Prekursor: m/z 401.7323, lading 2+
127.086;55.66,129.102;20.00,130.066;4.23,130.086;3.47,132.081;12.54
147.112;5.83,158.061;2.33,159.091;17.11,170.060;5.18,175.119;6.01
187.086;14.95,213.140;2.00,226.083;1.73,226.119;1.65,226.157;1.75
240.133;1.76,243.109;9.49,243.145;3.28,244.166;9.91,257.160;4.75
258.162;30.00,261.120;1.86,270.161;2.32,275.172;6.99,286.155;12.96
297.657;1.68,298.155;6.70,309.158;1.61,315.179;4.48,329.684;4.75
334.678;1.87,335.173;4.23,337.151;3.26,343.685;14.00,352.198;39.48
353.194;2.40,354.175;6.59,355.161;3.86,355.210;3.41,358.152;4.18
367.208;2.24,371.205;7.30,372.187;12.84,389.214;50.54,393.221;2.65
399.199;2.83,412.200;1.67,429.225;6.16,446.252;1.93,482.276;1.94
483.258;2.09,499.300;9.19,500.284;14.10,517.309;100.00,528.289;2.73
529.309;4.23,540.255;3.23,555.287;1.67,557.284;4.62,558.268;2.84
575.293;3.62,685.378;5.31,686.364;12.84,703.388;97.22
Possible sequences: no confident match
Neutral mass: 801.450 Da

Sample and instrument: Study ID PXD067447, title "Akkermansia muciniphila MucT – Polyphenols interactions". The sample originates from Akkermansia muciniphila ATCC BAA-835. The sample: strain: MucT (ATCC BAA-835); material: cells; medium: basal medium; treatment: vehicle control; time: 21 h. The digestion used trypsin. Note that the data were acquired on Orbitrap Exploris 480 with HCD fragmentation.